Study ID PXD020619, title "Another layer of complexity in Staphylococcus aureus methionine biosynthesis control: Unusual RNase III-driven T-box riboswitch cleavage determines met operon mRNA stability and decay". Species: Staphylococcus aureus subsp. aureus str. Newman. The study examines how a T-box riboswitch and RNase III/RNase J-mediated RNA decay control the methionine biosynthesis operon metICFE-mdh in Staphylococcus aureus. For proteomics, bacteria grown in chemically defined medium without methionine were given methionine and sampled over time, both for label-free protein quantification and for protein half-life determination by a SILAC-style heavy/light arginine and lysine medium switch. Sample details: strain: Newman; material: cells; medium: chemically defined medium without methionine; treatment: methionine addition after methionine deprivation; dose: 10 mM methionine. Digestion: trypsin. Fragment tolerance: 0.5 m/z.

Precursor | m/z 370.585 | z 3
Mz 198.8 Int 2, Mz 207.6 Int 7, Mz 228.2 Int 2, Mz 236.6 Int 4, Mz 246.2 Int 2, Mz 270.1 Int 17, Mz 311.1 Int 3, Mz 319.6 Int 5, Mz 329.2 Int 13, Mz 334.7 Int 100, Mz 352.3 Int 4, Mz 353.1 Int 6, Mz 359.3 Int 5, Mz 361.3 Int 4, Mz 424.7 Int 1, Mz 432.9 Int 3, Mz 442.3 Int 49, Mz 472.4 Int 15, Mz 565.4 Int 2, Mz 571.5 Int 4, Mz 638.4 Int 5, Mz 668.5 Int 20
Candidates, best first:
1) RATIPVLIVK [99%]
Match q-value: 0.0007 | From protein: Universal stress protein family protein (NWMN_1600, A0A0H3K8R0) | Order not fixed by the main ion series: R1-T3, V9-K10
Marked peaks:
334.7: y6++
442.3: b4
668.5: y6
270.1: b5++
472.4: y4
329.2: b3
359.3: y3
319.6: b6++
638.4: b6
571.5: y5
246.2: y2